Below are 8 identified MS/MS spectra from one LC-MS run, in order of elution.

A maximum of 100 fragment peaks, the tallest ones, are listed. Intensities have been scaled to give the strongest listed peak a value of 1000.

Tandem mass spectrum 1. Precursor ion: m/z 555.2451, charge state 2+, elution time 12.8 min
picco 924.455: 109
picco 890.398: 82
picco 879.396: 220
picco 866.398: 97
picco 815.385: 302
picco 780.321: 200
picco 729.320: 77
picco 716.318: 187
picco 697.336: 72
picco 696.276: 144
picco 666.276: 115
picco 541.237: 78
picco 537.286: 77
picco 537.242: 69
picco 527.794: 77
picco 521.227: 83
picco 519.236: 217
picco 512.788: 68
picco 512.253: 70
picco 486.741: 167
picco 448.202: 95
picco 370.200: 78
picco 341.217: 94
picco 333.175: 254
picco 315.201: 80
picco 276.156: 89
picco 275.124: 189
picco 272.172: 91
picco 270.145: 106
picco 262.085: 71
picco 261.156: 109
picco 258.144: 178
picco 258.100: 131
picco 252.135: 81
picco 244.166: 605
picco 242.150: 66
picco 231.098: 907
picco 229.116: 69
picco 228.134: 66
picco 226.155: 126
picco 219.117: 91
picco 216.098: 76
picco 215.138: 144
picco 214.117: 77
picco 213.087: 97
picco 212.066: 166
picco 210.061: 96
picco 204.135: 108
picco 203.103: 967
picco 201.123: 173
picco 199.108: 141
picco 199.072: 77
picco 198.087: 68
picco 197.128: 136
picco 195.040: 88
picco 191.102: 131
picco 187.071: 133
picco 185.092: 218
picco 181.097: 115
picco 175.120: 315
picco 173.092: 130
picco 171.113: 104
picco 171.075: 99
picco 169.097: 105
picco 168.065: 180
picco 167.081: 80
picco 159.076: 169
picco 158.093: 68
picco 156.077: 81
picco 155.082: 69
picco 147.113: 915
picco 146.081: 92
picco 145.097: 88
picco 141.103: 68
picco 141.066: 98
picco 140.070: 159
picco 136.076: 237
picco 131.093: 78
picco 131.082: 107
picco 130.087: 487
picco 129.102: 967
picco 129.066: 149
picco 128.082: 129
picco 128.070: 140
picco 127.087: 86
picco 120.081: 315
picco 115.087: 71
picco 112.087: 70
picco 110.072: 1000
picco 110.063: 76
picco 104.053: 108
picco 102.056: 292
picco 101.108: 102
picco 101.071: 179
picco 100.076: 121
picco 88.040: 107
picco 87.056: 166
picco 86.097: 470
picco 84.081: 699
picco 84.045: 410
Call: TEVNM[Oxidation]ADGEK
Confidence: very strong, 99%
Monoisotopic mass: 1108.4707 Da
Identified fragments: immonium E-18 84.05, immonium K-17 84.08, immonium N 87.06, immonium D 88.04, immonium K 101.11, immonium E 102.06, immonium M 104.05, y1-18 129.10, y1-17 130.09, y1 147.11, a2 203.10, b2-18 213.09, b2 231.10, y2-18 258.14, y2 276.16, y3 333.18, y4 448.20, y5 519.24, y6 666.28, y7-64 716.32, y7 780.32, y8 879.40

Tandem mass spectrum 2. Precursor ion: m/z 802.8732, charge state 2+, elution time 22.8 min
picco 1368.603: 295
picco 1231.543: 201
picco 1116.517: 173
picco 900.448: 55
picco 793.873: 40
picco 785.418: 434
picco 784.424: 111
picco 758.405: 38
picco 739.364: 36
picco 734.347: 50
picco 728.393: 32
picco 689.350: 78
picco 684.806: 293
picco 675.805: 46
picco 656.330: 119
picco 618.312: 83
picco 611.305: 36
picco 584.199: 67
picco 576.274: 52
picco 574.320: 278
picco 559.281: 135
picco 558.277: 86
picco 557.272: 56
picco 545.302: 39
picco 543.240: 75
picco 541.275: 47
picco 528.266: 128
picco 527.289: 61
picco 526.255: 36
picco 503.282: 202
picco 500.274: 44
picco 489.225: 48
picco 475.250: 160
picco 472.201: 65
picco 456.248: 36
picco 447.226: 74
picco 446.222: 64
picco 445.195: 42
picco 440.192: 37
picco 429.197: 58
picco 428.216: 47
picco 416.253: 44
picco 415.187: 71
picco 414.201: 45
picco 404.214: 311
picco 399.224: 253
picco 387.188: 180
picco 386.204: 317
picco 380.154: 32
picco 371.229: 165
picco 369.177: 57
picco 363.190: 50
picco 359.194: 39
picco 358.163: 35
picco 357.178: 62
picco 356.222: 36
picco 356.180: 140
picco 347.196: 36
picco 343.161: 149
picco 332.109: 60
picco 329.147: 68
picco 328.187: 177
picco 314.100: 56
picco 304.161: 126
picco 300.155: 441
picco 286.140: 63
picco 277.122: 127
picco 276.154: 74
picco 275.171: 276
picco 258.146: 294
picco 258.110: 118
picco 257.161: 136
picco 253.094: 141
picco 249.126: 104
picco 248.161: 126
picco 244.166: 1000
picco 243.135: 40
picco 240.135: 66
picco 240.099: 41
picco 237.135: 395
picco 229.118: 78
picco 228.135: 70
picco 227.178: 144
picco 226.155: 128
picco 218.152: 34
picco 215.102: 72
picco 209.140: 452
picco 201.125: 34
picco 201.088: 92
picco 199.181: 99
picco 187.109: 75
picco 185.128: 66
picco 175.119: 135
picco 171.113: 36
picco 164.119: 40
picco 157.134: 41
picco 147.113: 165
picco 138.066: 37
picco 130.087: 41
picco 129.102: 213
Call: HVHDSEDGPVVEER
Confidence: very strong, 99%
Monoisotopic mass: 1603.7227 Da
Identified fragments: y1 175.12, a2 209.14, b2 237.14, y2 304.16, internal DSE-18 314.10, internal VVE 328.19, internal DSE 332.11, b3-18 356.18, internal VEE 358.16, internal DGPV 369.18, b4 489.23, y12-18^2 675.81, y12^2 684.81, y6 728.39, y13^2 734.35, y7 785.42, precursor-18^2 793.87, y8 900.45, y10 1116.52, y11 1231.54, y12 1368.60

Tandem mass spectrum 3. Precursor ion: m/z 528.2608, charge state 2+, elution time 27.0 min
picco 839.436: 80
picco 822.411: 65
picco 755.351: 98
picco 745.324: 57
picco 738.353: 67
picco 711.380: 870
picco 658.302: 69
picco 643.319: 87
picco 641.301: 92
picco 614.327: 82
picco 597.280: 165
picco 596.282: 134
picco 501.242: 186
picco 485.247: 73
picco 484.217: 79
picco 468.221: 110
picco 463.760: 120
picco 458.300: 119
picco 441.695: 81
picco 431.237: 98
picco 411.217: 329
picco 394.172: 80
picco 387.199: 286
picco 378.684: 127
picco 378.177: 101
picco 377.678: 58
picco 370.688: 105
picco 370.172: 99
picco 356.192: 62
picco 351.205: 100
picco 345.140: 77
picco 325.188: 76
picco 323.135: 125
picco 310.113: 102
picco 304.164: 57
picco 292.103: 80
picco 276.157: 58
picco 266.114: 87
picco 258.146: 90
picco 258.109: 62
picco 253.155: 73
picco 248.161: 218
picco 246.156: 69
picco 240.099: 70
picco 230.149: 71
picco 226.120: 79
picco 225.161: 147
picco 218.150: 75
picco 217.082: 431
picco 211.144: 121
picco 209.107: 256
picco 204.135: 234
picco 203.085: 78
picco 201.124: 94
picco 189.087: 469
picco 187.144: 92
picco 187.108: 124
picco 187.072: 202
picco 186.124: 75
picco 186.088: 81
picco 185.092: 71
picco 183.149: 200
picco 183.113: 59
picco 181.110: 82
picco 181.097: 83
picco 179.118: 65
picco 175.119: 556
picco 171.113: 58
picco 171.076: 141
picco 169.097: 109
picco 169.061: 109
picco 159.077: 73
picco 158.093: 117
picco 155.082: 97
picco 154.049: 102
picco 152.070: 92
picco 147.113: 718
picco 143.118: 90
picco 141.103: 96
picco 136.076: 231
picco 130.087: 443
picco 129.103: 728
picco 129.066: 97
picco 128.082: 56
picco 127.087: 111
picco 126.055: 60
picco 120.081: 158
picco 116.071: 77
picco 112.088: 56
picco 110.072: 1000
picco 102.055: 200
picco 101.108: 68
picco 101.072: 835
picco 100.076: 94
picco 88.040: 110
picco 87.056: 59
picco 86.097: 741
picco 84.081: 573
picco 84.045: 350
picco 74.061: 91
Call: SEQPINPDR
Confidence: very strong, 99%
Monoisotopic mass: 1054.5043 Da
Identified fragments: immonium E-18 84.05, immonium L/I 86.10, immonium N 87.06, immonium D 88.04, immonium Q 101.07, immonium E 102.06, immonium R-17 112.09, y1-17 158.09, y1 175.12, a2 189.09, b2 217.08, internal PIN 325.19, b3 345.14, y6^2 356.19, y3-17 370.17, y3 387.20, y7-18^2 411.22, y4-17 484.22, y4 501.24, y5 614.33, y6 711.38, y7-17 822.41, y7 839.44

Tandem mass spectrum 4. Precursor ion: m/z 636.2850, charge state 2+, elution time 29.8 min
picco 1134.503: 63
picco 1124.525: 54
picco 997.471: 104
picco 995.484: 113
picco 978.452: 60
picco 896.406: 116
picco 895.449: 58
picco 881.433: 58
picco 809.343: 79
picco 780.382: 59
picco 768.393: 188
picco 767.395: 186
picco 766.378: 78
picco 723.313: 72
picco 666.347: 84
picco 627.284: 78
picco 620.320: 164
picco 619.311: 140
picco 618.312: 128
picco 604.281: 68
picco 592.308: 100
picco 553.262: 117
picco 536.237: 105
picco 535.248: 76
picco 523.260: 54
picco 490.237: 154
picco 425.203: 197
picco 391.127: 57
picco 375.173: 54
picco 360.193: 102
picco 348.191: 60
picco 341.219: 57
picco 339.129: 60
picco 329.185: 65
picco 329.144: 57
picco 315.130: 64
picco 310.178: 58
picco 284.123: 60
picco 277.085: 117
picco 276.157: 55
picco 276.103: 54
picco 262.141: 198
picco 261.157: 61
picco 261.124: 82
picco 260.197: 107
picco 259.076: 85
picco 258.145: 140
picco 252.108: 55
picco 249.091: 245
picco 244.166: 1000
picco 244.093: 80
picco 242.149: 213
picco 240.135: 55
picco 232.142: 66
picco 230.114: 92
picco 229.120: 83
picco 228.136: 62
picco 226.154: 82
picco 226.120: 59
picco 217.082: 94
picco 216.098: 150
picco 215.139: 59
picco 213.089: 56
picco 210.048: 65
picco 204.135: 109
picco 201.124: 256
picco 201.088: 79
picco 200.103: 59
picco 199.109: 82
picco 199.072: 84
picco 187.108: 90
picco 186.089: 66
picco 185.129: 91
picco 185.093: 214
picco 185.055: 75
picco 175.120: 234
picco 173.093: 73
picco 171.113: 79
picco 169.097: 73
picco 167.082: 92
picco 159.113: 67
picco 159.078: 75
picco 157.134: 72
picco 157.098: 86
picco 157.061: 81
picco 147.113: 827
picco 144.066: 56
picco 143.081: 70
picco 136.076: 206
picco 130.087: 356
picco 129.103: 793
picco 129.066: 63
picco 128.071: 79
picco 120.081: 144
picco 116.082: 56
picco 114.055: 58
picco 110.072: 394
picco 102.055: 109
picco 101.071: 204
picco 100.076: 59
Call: M[Oxidation]ENTNIQYDK
Confidence: very strong, 99%
Monoisotopic mass: 1270.5500 Da
Identified fragments: immonium Q 101.07, immonium E 102.06, y1-18 129.10, y1-17 130.09, immonium Y 136.08, y1 147.11, b2-64 213.09, a2 249.09, b2-18 259.08, y2 262.14, b2 277.09, internal TNI 329.19, b3 391.13, y3 425.20, y4-18 535.25, y4-17 536.24, y4 553.26, precursor-64^2 604.28, precursor-18^2 627.28, y5 666.35, y6 780.38, y7 881.43, y8-17 978.45, y8 995.48, y9 1124.53

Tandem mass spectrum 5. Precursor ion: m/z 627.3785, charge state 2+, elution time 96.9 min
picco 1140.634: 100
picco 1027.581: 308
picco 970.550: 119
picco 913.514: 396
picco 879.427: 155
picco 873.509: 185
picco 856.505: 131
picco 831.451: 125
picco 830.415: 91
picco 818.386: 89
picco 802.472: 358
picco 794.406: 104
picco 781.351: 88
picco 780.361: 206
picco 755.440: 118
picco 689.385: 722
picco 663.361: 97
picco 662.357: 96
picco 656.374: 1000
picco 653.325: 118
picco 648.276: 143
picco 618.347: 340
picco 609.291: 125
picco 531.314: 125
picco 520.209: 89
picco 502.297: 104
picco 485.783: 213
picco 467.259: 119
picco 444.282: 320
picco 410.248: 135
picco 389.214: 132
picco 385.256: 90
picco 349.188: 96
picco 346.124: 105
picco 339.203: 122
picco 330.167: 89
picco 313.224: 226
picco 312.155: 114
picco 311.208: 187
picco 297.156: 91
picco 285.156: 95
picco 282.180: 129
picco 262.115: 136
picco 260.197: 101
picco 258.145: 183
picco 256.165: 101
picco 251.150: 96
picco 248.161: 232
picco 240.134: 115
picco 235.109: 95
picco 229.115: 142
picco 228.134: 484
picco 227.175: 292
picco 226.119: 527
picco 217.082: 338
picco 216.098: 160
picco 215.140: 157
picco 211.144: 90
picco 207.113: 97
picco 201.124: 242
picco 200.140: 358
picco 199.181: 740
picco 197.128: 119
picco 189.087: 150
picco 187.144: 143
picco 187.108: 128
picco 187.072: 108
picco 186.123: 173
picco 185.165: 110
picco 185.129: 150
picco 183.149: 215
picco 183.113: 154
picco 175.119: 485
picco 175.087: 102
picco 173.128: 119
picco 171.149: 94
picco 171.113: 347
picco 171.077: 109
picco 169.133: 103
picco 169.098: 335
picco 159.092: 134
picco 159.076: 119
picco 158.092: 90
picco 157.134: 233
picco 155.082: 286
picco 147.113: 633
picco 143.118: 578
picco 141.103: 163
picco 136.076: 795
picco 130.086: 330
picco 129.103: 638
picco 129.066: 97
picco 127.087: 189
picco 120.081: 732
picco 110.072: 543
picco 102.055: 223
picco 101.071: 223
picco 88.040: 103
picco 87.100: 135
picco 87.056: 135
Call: LLGPALASSPVTK
Confidence: very strong, 99%
Monoisotopic mass: 1252.7391 Da
Identified fragments: y1-18 129.10, y1-17 130.09, y1 147.11, a2 199.18, internal GPA 226.12, b2 227.18, y2 248.16, internal ALA 256.17, internal PAL 282.18, internal LGPA 339.20, y4 444.28, y10^2 485.78, y5 531.31, y6 618.35, y7 689.39, y8 802.47, y9 873.51, y10 970.55, y11 1027.58

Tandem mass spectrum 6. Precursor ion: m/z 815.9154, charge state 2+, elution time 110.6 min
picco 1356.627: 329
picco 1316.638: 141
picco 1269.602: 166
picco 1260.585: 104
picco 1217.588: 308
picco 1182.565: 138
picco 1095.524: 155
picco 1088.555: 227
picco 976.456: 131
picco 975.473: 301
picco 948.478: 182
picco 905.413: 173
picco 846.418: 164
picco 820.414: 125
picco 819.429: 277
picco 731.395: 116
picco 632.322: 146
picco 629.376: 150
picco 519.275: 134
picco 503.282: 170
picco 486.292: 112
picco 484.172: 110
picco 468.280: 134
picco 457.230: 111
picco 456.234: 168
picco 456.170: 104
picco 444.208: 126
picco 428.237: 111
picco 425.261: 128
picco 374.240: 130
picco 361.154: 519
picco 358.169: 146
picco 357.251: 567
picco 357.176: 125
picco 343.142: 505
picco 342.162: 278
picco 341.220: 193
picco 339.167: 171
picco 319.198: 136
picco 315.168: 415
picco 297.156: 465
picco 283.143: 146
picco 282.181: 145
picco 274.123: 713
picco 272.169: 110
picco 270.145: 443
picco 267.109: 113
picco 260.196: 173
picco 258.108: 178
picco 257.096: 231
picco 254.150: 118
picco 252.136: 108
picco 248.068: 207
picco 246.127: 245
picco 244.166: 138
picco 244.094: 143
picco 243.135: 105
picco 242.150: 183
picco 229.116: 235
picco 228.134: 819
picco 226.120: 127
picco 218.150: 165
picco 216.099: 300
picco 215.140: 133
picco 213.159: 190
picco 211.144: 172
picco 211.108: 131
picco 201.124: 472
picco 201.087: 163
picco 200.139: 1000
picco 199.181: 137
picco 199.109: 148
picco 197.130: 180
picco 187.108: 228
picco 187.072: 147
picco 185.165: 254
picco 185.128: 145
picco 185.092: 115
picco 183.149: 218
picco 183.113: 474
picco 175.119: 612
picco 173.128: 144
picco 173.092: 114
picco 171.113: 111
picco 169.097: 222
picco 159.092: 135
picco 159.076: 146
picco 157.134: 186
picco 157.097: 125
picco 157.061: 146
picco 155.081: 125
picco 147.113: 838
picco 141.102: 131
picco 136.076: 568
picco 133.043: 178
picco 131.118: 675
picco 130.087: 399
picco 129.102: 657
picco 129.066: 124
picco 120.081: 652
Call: VSQVEIEDVEENLK
Confidence: very strong, 99%
Monoisotopic mass: 1629.8097 Da
Identified fragments: y1-18 129.10, y1-17 130.09, y1 147.11, b2-18 169.10, b2 187.11, y2 260.20, b3-18 297.16, b3 315.17, y3 374.24, y4 503.28, y5 632.32, y6 731.40, y7 846.42, y8 975.47, y9 1088.56, y10 1217.59, y11 1316.64

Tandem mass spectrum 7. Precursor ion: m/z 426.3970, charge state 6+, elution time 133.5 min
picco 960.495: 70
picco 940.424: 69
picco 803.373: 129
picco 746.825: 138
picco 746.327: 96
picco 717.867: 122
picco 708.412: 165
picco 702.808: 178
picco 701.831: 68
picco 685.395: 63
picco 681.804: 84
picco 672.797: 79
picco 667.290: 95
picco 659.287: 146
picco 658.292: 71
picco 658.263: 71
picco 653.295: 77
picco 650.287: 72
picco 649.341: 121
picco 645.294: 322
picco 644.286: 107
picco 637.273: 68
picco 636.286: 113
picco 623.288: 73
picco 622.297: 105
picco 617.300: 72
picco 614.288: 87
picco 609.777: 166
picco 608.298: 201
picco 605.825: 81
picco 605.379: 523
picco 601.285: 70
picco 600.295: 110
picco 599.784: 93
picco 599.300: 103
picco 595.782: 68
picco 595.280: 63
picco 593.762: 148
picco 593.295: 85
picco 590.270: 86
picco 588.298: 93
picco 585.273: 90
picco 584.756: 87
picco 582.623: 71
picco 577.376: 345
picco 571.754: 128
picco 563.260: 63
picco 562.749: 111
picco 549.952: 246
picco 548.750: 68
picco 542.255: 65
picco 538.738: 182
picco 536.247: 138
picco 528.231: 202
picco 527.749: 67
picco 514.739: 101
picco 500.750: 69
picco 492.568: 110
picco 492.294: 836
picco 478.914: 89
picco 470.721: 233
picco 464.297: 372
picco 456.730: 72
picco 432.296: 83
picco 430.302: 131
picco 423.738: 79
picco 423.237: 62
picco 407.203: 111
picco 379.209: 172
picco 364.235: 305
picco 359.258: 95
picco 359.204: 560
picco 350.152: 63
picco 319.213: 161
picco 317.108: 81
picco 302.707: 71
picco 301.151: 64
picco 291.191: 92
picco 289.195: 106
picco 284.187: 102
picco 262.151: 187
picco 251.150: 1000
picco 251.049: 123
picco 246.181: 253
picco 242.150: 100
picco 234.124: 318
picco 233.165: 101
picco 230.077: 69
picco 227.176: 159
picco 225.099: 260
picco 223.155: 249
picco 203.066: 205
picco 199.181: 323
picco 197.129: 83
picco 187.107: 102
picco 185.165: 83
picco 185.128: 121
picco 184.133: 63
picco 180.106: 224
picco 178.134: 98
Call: LHLAGLVSDGGVHSHIDHMFALVK
Confidence: very strong, 99%
Monoisotopic mass: 2552.3322 Da
Identified fragments: a2 223.16, internal DGG 230.08, internal LAG 242.15, y2 246.18, b2 251.15, internal SDGG 317.11, internal MFA 350.15, b3 364.24, internal HLAG 379.21, y7^2 423.24, y4 430.30, a5 464.30, y12^3 478.91, b5 492.29, y15^3 549.95, y5 577.38, y16^3 588.30, b6 605.38, y10^2 605.83, y17^3 617.30, y11^2 649.34, y6 708.41, y12^2 717.87, y8 960.50

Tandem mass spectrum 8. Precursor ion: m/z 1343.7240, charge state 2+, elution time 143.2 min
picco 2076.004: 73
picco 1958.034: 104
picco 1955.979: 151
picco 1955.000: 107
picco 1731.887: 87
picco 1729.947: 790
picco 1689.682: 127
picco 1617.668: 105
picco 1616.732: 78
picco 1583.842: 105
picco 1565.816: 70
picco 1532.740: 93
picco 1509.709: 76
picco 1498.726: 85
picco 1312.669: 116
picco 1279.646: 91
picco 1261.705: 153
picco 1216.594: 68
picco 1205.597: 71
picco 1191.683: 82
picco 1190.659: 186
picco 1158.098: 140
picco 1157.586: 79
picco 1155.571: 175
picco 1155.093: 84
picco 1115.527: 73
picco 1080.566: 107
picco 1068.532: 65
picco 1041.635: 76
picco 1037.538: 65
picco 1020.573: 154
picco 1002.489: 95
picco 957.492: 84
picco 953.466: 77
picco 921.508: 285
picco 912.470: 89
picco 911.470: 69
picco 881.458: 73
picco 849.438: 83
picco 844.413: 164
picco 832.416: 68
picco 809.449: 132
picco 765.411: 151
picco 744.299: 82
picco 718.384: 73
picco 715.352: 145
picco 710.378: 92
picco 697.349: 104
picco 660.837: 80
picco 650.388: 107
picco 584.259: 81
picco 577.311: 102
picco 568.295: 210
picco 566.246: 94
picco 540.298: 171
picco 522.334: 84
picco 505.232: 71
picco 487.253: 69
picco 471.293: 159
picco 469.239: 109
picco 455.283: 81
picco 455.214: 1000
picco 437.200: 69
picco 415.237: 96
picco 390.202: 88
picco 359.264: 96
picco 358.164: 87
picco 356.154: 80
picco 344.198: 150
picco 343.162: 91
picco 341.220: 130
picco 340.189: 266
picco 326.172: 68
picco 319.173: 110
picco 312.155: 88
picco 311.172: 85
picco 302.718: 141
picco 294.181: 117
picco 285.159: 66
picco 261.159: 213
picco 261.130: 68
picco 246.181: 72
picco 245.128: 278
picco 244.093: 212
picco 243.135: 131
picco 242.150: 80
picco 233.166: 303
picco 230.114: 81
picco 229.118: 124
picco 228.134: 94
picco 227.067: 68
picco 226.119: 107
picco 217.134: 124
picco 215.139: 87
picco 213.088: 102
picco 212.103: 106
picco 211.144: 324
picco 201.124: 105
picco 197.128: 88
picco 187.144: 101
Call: FIEPIEDIPSGNIAGLVGVDQYLVK
Confidence: very strong, 99%
Monoisotopic mass: 2685.4265 Da
Identified fragments: a2 233.17, internal IAG 242.15, y2 246.18, b2 261.16, internal DIP 326.17, internal IEP 340.19, internal AGLV 341.22, internal VDQ 343.16, internal PSGN 356.15, y3 359.26, b3 390.20, internal PIED 455.21, b4-18 469.24, b4 487.25, y4 522.33, internal PIEDI 568.30, y5 650.39, y6 765.41, b7 844.41, y8 921.51, b8 957.49, y9 1020.57, y11 1190.66, y12 1261.71, y17 1729.95, y19 1958.03

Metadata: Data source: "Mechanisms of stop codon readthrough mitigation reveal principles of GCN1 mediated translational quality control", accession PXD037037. Species listed for the study: Caenorhabditis elegans and Homo sapiens. Peptides were generated by digestion with trypsin. MS2 spectra: HCD, acquired on Q Exactive HF.